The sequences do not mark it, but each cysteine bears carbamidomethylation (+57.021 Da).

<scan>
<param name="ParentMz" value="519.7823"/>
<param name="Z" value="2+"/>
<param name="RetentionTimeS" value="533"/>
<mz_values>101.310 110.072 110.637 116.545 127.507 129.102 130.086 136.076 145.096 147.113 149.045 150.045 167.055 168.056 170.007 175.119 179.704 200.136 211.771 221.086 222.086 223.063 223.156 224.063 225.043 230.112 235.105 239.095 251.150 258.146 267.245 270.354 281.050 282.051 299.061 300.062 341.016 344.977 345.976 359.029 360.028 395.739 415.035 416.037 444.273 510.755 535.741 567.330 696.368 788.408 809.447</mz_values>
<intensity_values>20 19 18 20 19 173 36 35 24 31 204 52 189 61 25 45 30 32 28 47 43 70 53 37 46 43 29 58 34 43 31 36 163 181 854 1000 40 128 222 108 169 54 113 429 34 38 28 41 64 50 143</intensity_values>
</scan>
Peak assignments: 175.119 y1 +R; 567.330 y4 +TYK; 696.368 y5 +E; 809.447 y6 +L; 230.112 b2 +TQ; 136.076 immonium Y
Leading candidate: TQLETYKR
Posterior probability: 0.90
Formula: C45H75N13O15; Mass error: -0.5 ppm; Matched intensity: 7%; Cleavages seen: 4 of 7; Protein match: Protein Hook homolog 1 (HOOK1, Q9UJC3); Organism: Homo sapiens; Measured neutral mass: 1037.550 Da; Order not shown by the fragments: T1-Q2, T5-K7

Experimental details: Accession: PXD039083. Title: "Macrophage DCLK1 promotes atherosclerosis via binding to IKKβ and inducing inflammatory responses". The sample was prepared from Homo sapiens. Conditions of this sample: strain: HEK293T; material: cell lysate immunoprecipitate; genotype: Flag-DCLK1 overexpression; extract: co-immunoprecipitation. The digest was prepared with trypsin. Which instrument and fragmentation? Q Exactive Plus and HCD.